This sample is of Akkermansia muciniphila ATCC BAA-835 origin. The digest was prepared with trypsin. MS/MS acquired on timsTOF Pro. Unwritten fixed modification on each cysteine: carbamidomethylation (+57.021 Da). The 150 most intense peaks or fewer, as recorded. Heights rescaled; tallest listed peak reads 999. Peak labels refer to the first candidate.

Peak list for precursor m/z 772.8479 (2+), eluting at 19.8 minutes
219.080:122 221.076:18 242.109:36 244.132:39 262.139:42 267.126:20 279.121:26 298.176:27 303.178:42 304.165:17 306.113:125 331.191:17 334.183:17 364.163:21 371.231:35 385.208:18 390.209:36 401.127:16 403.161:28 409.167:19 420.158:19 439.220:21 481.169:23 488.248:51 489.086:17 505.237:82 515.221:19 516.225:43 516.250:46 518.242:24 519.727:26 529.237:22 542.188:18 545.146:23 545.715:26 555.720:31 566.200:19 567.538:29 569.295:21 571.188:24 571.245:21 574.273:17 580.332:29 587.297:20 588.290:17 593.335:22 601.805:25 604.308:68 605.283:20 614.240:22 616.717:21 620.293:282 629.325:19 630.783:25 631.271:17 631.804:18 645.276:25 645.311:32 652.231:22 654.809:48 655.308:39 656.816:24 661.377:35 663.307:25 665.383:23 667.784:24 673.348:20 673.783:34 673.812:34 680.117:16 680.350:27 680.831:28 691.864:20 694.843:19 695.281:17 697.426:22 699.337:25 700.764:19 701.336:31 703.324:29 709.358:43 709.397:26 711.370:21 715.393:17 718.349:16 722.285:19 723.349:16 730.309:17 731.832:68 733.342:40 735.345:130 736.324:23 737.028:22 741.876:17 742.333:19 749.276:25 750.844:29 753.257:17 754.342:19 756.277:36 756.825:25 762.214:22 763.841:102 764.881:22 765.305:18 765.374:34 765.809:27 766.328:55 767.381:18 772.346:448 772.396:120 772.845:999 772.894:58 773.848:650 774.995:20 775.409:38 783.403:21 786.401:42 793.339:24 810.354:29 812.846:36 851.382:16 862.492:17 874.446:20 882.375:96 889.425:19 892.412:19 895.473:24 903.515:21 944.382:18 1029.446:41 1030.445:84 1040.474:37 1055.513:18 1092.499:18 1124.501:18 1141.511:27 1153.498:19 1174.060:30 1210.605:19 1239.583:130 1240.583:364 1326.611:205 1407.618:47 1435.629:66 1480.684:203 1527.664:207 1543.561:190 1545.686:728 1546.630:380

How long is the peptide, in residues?
Its length is 14 residues.

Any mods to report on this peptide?
Yes. Mods: oxidation on M1 and oxidation on M7.

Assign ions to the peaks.
303.178  y3
390.209  y4
505.237  y5
604.308  y6
735.345  y7
882.375  y8
1029.446  y9
515.221  y9(2+)
1239.583  y11
620.293  y11(2+)
1326.611  y12
699.337  y13(2+)
219.080  b2
306.113  b3
403.161  b4
516.250  b5
663.307  b6
810.354  b7
1040.474  b9
1124.501  y10-H2O
654.809  y12-H2O(2+)
645.311  b6-H2O
763.841  precursor-H2O(2+)
772.845  precursor(2+)
298.176  internal-SPL
655.308  y12-H2O(2+) iso1

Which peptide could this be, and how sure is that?
1) M[Oxidation]ASPLFM[Oxidation]MVDSGAR (confidence 99%)

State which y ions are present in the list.
y3, y4, y5, y6, y7, y8, y9, y11, y12 and y13.